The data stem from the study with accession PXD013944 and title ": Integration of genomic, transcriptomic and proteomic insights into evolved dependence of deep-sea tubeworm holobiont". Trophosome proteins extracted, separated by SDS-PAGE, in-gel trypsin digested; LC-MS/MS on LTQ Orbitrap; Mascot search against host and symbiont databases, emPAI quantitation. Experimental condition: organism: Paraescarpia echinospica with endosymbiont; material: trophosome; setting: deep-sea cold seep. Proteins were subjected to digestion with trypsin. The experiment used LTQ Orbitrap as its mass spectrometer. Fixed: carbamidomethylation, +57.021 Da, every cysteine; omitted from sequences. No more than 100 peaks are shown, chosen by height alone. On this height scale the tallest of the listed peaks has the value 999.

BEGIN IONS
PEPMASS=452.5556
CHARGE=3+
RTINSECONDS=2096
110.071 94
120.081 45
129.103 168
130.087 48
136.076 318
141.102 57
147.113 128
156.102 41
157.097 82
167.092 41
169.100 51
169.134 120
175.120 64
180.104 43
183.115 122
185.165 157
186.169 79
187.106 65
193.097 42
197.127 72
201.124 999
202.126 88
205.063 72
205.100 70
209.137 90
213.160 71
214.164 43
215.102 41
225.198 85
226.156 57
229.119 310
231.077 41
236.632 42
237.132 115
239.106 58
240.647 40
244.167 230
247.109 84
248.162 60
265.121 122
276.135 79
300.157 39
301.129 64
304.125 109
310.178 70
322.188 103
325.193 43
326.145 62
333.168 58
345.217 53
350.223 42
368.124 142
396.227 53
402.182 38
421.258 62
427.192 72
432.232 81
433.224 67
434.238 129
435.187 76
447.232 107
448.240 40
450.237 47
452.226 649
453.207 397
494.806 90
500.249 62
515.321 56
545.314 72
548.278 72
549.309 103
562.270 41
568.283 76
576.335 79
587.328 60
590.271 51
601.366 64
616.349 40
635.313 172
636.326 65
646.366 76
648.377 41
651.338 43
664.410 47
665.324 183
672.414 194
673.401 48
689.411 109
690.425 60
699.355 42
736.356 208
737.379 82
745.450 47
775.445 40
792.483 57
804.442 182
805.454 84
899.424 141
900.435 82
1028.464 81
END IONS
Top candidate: DLVEYTSTHYK
Conf.: 0.99
Modifications: none | Theoretical neutral mass: 1354.6405 Da | Matched intensity: 31% | Bonds covered: 9 of 10 | Residues whose order the peaks leave open: D1-L2
Peak labels:
110.07  immonium H
129.10  y1-H2O+
130.09  y1-NH3+
136.08  immonium Y
147.11  y1+
201.12  a2+
202.13  a2+ isotope
229.12  b2+
310.18  y2+
326.15  int. STH
427.19  int. TSTH
447.23  y3+
448.24  y3+ isotope
548.28  y4+
635.31  y5+
736.36  y6+
899.42  y7+
1028.46  y8+